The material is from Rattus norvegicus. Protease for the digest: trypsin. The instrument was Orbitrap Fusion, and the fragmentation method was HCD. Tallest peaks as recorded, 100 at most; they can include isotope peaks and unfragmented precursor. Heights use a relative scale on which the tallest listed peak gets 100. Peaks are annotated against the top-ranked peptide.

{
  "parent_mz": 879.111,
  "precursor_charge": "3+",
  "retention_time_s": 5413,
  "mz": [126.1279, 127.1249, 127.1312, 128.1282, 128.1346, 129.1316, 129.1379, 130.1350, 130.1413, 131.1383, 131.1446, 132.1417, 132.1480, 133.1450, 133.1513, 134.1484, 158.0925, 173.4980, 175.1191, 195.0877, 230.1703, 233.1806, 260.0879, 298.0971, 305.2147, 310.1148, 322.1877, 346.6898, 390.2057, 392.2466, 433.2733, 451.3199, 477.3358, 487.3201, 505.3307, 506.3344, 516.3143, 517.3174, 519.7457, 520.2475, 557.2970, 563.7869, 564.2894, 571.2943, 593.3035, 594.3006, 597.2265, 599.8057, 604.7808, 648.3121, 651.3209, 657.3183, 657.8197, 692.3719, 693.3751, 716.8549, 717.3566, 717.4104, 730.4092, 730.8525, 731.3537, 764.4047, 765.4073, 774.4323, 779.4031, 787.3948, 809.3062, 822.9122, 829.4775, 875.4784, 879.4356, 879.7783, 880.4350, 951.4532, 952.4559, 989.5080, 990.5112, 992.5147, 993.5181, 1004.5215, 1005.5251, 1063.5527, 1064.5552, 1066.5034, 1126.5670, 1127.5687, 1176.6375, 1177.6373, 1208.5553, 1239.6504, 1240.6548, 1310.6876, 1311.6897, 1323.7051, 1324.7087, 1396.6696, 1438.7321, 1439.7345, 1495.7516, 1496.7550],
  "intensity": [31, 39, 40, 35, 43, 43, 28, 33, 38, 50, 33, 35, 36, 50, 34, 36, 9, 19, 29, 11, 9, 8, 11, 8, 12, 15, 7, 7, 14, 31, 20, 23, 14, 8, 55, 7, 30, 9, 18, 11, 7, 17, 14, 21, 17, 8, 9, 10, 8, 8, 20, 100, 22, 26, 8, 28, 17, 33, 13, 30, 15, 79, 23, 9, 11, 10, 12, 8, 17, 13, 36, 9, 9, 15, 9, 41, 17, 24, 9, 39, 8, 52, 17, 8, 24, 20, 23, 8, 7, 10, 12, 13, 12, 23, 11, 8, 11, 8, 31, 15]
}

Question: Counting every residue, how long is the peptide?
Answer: 21 residues in total.

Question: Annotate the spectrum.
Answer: 175.12 = y1 +R, 516.31 = y4 +ELV, 730.41 = y6 +VD, 829.48 = y7 +V, 989.51 = y8 +C(+57.02), 1126.57 = y9 +H, 563.79 = y9++, 1239.65 = y10 +L, 1310.69 = y11 +A, 433.27 = b1 +(+304.21)-Q, 593.30 = b2 +C(+57.02), 692.37 = b3 +V, 779.40 = b4 +S, 951.45 = b6 +GD, 1396.67 = b11, 158.09 = y1-NH3, 1208.56 = b9-H2O, 260.09 = internal SGD, 305.21 = tag ion, 126.13 = reporter, 127.12 = reporter, 127.13 = reporter, 128.13 = reporter, 128.13 = reporter, 129.13 = reporter, 129.14 = reporter, 130.14 = reporter, 130.14 = reporter, 131.14 = reporter, 131.14 = reporter, 132.14 = reporter, 132.15 = reporter, 133.15 = reporter, 133.15 = reporter, 134.15 = reporter, 517.32 = y4 iso1, 564.29 = y9++ iso1, 693.38 = b3 iso1, 952.46 = b6 iso1, 990.51 = y8 iso1, 1127.57 = y9 iso1, 1240.65 = y10 iso1, 1311.69 = y11 iso1

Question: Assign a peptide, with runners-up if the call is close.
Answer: (+304.21)-QC(+57.02)VSGDSSTVALHC(+57.02)VVDELVR
Match probability: 99%
Alternatives: nothing close
Likely co-fragmented peptide: (+304.21)-SIPDGTEHGDFLALDLGGTNFR/3 at m/z 879.45, with 322.19 = y2, 505.33 = b2, 594.30 = y5, 651.32 = y6, 717.41 = b4, 764.40 = y7, 774.43 = b5, 875.48 = b6, 879.44 = y8, 992.51 = y9, 1004.52 = b7, 1063.55 = y10, 1176.64 = y11, 1323.71 = y12, 1438.73 = y13, 1495.75 = y14